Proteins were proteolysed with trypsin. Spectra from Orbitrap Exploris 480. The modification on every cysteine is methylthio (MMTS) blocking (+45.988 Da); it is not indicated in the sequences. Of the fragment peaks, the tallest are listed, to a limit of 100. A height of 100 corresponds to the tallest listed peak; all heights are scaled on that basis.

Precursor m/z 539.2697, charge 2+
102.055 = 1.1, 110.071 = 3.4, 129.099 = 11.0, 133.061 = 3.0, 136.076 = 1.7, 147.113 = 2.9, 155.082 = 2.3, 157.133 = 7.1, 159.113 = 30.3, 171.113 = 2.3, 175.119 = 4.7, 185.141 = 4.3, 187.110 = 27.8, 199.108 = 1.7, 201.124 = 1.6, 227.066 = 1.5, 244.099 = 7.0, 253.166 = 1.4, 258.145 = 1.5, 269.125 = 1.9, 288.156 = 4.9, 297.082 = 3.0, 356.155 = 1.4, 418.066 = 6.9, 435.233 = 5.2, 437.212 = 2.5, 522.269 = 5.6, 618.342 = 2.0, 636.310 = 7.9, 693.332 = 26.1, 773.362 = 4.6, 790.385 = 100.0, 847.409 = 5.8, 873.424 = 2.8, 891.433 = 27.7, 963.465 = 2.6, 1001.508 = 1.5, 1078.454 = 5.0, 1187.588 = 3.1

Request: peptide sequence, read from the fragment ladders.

The neutral mass of the precursor (m/z 539.2697, 2+) is 1076.525 Da.

y series, read from the C-terminus, starting from water plus a proton (19.018):
y1 175.119: +156.101 = R
y3 435.233: +260.114 = possibly L/I + M(+15.99), or P + Y (order not shown)
y4 522.269: +87.036 = S
y5 636.310: +114.041 = N
y6 693.332: +57.022 = G
y7 790.385: +97.053 = P
y8 891.433: +101.048 = T
Final y -> MH+: 186.10 = possibly W, or S + V (order not shown)

From the N-terminus, the b series, with one proton (1.007) as its origin:
b2 187.110: +186.103 = possibly S + V (order not shown)
b3 288.156: +101.046 = T

Combined: <gap 186.103>TPGNS<gap 260.114>R. These steps give only the mass of each gap.

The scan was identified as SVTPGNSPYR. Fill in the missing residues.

186.103 = SV (calculated 186.100)
260.114 = PY (calculated 260.116)
Calculated mass 1076.525 Da; observed 1076.525 Da.

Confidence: 0.99
Peak labels: y7 790.385; a2 159.113; b2 187.110; y8 891.433; y6 693.332; y5 636.310; y4 522.269; y3 435.233; b3 288.156; y1 175.119; y7-NH3 773.362; y8-H2O 873.424; y8-H2O^2 437.212; int. PG 155.082; int. TP-CO 171.113; int. PGN 269.125; imm(Y) 136.076; int. TP 199.108; int. VT 201.124; int. PGNS 356.155